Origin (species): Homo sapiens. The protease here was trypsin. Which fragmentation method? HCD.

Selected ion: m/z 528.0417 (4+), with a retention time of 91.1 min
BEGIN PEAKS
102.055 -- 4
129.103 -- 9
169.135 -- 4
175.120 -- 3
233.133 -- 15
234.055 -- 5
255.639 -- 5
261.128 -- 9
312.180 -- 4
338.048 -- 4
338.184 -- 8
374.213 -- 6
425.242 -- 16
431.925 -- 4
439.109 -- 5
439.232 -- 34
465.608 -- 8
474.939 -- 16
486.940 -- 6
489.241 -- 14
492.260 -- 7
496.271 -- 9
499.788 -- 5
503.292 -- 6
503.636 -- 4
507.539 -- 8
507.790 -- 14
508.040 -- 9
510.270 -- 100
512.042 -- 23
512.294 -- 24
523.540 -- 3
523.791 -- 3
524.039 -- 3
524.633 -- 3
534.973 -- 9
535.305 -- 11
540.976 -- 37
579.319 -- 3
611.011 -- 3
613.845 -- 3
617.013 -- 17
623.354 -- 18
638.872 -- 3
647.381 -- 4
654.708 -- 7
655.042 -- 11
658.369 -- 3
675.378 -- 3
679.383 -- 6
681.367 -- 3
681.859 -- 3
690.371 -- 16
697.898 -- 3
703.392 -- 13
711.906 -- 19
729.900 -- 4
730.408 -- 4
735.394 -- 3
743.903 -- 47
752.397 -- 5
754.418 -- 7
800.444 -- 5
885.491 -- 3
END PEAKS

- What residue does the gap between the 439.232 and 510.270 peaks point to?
  Gap of 71.038 observed, consistent with residue mass 71.037 for alanine (A).

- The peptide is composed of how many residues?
  Number of residues: 17.

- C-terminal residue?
  Arginine, written R.

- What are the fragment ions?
  y1 +R = 175.120, y2 +Y = 338.184, y3 +T = 439.232, y4 +A = 510.270, y4++ = 255.639, y5 +I = 623.354, y5++ = 312.180, y6 +E = 752.397, y11++ = 690.371, y12++ +K = 754.418, y13+++ +I = 540.976, y14+++ +D = 579.319, y15+++ +L = 617.013, y16+++ +L = 654.708, b2 +M[Oxidation]L = 261.128, b3 +L = 374.213, b4 +D = 489.241, b11++ = 679.383, b12++ +E = 743.903, b12+++ = 496.271, b13++ +I = 800.444, y4-H2O = 492.260, y11-H2O++ = 681.367, y11-NH3++ = 681.859, b4-CH4SO = 425.242, b12-NH3++ = 735.394, a2 = 233.133, precursor-CH4SO++++ = 512.042, precursor-H2O++++ = 523.540, precursor-NH3++++ = 523.791, immonium E = 102.055, precursor-CH4SO++++ isotope = 512.294, precursor-NH3++++ isotope = 524.039, y16+++ isotope = 655.042

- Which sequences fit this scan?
  M[Oxidation]LLDIKTRLEQEIATYR
Probability: 99%

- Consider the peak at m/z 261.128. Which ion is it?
  m/z 261.128 corresponds to b2, i.e. the first 2 residues (ML), charge 1+.

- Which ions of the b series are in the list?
  b2, b3, b4, b11, b12 and b13.

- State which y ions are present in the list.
  y1, y2, y3, y4, y5, y6, y11, y12, y13, y14, y15 and y16.

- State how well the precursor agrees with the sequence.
  By calculation the m/z is 528.0398, which means an error of +3.7 ppm.